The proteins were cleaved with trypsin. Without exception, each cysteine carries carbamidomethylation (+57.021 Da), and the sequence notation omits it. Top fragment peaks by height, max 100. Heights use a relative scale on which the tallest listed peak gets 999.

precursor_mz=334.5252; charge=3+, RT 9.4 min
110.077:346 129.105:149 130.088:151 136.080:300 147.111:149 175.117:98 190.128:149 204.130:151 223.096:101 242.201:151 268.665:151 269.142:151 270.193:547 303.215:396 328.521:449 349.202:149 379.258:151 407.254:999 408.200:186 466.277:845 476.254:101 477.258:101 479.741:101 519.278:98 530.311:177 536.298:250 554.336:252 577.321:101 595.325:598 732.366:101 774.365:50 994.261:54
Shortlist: {"RIHEYKR": "confident"}
Mods: none
Molecular formula: C44H72N16O11
Matched intensity: 61%
Cleavages seen: 5 of 6
Precursor neutral mass: 1000.554 Da
Annotation: y1 175.12, b3(2+) 204.13, a2 242.20, b2 270.19, y2 303.22, parent-H2O(3+) 328.52, a3 379.26, b3 407.25, y3 466.28, b4 536.30, y4 595.33, y5 732.37